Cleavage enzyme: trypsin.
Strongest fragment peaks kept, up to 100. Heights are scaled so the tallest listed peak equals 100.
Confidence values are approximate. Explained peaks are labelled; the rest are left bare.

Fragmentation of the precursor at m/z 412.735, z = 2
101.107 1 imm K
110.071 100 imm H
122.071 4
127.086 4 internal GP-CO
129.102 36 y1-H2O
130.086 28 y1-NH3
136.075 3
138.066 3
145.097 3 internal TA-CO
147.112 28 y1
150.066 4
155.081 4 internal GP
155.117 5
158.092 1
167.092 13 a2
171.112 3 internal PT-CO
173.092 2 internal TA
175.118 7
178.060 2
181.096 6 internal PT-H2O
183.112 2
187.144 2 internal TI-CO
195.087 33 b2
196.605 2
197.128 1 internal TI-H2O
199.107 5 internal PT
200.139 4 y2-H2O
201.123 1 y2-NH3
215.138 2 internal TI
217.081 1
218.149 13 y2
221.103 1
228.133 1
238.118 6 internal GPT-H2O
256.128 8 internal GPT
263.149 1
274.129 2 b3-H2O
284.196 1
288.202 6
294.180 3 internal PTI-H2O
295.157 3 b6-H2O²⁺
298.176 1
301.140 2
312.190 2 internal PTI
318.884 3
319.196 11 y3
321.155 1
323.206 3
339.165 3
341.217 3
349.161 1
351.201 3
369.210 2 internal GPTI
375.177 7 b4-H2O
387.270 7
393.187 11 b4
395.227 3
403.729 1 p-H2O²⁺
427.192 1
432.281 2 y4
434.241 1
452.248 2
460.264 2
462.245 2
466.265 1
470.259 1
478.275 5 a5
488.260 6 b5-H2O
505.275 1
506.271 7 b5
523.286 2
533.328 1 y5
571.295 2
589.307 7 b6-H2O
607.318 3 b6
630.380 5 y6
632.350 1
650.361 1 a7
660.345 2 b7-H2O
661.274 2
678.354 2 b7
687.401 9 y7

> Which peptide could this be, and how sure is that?
HGPTITAK
ID confidence: 0.99

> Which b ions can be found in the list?
b2, b4, b5, b6 and b7.

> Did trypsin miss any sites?
It has none.

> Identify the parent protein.
Protein AMBP (Ambp, Q64240), residues 141 to 148.